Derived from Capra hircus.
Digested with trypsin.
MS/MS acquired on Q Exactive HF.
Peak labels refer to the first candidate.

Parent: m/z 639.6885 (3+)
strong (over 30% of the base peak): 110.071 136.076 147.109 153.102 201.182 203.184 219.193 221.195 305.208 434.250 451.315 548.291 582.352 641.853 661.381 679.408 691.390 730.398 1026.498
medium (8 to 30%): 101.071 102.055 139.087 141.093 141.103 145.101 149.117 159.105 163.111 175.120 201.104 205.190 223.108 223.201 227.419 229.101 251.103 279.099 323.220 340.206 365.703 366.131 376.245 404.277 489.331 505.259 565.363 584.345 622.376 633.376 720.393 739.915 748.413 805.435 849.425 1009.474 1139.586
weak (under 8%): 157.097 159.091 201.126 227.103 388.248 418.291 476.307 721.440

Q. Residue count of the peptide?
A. Residues: 11.

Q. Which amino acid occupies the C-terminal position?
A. K (lysine).

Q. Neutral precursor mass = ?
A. Taking the proton mass 1.00728 off the m/z and then multiplying by 3 gives 1916.044 Da.

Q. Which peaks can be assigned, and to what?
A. 451.315 is y1 +K[+304.2054], 582.352 is y2 +M, 679.408 is y3 +P, 340.206 is y3++, 434.250 is b1 +[+304.2054]-E, 548.291 is b2 +N, 661.381 is b3 +L, 748.413 is b4 +S, 1026.498 is b6 +YD, 1139.586 is b7 +L, 730.398 is b4-H2O, 1009.474 is b6-NH3, 633.376 is a3, 223.108 is int SY-CO, 251.103 is int SY, 102.055 is immonium E, 136.076 is immonium Y, 305.208 is intact tag

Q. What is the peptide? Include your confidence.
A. [+304.2054]-ENLSYDLVPMK[+304.2054]
Chance of being right: 99%

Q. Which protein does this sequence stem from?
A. Heat shock protein 105 kDa (A0A8C2NL81), residues 87 to 97; the same sequence is also encoded elsewhere (other genes: 2).

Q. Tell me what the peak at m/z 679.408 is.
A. m/z 679.408 is assigned as y3, that is, the last 3 residues (PMK), charge 1+.